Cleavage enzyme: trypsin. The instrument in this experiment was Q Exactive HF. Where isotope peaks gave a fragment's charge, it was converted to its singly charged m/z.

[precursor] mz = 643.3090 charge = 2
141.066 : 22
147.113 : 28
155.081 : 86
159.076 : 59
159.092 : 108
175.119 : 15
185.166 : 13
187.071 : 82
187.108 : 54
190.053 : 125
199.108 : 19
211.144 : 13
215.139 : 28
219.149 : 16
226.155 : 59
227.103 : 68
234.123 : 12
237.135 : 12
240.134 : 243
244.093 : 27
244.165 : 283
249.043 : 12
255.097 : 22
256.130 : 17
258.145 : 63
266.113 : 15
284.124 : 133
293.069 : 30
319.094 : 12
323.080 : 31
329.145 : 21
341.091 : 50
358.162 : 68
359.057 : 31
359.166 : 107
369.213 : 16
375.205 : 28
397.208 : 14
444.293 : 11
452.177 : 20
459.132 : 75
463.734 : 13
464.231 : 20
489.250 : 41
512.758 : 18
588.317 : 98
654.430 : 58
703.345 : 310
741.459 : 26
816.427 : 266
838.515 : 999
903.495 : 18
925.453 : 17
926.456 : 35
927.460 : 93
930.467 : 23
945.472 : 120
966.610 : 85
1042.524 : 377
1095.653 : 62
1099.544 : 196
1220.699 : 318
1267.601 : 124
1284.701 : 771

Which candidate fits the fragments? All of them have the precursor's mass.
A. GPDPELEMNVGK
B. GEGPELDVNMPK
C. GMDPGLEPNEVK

Choice B, GEGPELDVNMPK.

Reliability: 99%
Explained peaks:
y1+ 147.113
y2+ 244.165
y3+ 375.205
y4+ 489.250
y5+ 588.317
y6+ 703.345
y7+ 816.427
y8+ 945.472
y9+ 1042.524
y10+ 1099.544
b2+ 187.071
b3+ 244.093
y2-H2O+ 226.155
y8-H2O+ 927.460
y8-H2O++ 464.231
y9-H2O++ 512.758
b5-H2O+ 452.177
a2+ 159.076
int EGP-H2O 266.113
int EGP 284.124
int DVN 329.145
int ELD 358.162
int GPEL 397.208